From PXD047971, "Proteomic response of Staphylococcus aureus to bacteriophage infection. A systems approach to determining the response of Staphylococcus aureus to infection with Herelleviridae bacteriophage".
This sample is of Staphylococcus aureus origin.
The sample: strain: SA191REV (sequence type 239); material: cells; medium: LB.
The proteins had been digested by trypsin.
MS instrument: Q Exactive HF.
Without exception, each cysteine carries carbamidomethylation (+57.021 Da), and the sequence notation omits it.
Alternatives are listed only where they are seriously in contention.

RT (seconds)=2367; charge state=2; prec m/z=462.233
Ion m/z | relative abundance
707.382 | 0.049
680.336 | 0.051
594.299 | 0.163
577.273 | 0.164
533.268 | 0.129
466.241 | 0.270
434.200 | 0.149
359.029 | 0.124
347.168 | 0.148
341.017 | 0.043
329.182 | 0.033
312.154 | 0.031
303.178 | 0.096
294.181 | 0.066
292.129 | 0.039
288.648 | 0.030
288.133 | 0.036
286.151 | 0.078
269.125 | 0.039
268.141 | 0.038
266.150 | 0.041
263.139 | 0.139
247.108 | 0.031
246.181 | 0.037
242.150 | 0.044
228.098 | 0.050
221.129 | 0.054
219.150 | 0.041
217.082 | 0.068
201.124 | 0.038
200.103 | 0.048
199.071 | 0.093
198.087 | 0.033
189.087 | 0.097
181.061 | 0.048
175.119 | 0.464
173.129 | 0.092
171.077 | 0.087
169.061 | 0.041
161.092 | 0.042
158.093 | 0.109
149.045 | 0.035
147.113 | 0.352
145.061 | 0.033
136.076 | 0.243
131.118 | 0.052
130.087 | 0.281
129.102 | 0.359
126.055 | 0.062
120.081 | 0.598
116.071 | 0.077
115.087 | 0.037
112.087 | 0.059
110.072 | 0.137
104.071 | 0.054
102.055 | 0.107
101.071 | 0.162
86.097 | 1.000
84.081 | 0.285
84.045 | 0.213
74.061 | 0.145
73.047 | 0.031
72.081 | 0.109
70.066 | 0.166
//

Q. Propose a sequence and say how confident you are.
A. ESLQYQR (prob. 99%)

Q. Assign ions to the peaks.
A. imm(L/I) 86.097, y1 175.119, y3 466.241, imm(Y) 136.076, imm(E-H2O) 84.045, y4-NH3 577.273, y4 594.299, imm(Q) 101.071, y1-NH3 158.093, a1 102.055, a2 189.087, y2 303.178, b2-H2O 199.071, y2-NH3 286.151, b2 217.082, imm(R-NH3) 112.087, y5 707.382, internal SLQ 329.182, b3-H2O 312.154

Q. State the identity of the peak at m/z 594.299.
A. mz=594.299; ion=y4; description=the last 4 residues (QYQR), charge 1+

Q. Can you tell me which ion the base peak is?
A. That's imm(L/I) at m/z 86.097, in other words the immonium ion of leucine or isoleucine.